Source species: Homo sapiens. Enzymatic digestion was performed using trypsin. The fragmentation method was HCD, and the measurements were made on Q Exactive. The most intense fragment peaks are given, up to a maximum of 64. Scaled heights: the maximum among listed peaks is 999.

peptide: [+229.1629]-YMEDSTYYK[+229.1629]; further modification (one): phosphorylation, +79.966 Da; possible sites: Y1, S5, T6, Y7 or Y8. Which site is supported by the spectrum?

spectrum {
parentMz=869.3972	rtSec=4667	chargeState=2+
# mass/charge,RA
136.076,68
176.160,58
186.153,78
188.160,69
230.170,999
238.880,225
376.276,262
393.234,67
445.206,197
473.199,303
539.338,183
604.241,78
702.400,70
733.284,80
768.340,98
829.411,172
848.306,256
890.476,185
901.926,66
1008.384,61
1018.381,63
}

There is a fit between b1 at 473.199, b4 at 848.306 and y5 at 890.476 and Y1, and none between b1 at 473.199, b4 at 848.306 and y5 at 890.476 and S5. Compatible with b1 at 473.199, b4 at 848.306 and y5 at 890.476: Y1. Not compatible: T6. Take b1 at 473.199, b4 at 848.306 and y5 at 890.476: this evidence fits Y1 and not Y7. The modified residue is Y1: [+229.1629]-Y[+79.9663]MEDSTYYK[+229.1629].

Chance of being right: 0.99
Assignments: immonium Y 136.08 | tag ion 230.17 | y1 376.28 | a1 445.21 | b1 473.20 | y2 539.34 | b2 604.24 | y3 702.40 | b3 733.28 | b4 848.31 | y5 890.48 | b6-18 1018.38